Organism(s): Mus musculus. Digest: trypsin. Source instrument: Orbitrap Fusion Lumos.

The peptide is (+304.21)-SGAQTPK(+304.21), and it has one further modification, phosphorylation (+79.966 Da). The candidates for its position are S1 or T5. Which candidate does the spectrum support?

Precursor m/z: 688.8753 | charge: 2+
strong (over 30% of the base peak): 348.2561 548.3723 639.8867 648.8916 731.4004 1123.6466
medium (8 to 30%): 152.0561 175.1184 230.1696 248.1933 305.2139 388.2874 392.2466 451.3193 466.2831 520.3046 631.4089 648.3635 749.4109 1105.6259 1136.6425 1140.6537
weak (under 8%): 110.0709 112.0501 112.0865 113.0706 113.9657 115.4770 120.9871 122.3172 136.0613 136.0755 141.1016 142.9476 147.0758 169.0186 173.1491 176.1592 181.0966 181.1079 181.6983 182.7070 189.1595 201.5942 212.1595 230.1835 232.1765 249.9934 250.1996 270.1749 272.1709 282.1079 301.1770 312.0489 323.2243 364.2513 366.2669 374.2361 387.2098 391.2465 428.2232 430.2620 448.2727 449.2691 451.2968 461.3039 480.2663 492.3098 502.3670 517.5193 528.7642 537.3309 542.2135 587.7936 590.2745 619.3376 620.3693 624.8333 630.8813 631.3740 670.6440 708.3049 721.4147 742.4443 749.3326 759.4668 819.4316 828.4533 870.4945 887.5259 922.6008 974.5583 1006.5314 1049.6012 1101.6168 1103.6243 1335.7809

The site is T5, and the peptide is written (+304.21)-SGAQT(+79.97)PK(+304.21). There is a fit between b1 at 392.2466, b3 at 520.3046 and b4 at 648.3635 and T5, and none between b1 at 392.2466, b3 at 520.3046 and b4 at 648.3635 and S1.

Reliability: 99%
Peak identities:
whole tag: 305.2139
a1: 364.2513
b1: 392.2466
b2: 449.2691
y1: 451.3193
a3: 492.3098
b3: 520.3046
y2: 548.3723
a4: 620.3693
y3-H3PO4: 631.4089
parent-H3PO4++: 639.8867
b4: 648.3635
b5-H3PO4: 731.4004
y4-H3PO4: 759.4668
b6-H3PO4: 828.4533
y6-H3PO4: 887.5259